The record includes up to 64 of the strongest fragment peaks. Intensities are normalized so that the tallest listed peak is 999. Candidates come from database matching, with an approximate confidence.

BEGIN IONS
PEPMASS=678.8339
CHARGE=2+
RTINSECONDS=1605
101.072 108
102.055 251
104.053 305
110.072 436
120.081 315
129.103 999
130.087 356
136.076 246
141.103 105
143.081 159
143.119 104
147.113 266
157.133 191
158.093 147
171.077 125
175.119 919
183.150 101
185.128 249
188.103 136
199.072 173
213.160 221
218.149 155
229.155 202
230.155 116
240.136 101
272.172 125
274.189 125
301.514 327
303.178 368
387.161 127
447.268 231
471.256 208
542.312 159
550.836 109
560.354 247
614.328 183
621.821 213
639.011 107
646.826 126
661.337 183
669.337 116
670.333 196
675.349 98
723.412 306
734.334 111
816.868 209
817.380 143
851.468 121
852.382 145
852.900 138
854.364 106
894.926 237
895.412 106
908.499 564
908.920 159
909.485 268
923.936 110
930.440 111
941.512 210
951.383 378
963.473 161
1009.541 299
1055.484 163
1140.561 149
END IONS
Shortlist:
1. ESMTGQYLSGKR (confidence 0.99)
PTMs: none
Elemental formula: C56H93N17O20S
Cleavages seen: 8 of 11
Measured neutral mass: 1355.653 Da
Explained peaks: y1 +R (175.119), y4 +SGK (447.268), y5 +L (560.354), y6 +Y (723.412), y7 +Q (851.468), y8 +G (908.499), y9 +T (1009.541), y10 +M (1140.561), y1-17 (158.093), b2-18 (199.072), a1 (102.055), immonium Q (101.072), immonium M (104.053), immonium Y (136.076)

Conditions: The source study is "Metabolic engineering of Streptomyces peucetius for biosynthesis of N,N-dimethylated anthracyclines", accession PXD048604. Sample from Streptomyces peucetius subsp. caesius. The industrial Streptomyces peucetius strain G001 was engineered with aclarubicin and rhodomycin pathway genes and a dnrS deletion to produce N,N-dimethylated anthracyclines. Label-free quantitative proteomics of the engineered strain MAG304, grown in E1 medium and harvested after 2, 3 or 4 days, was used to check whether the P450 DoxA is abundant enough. Protease used: trypsin. Instrument and fragmentation method: Q Exactive HF, HCD.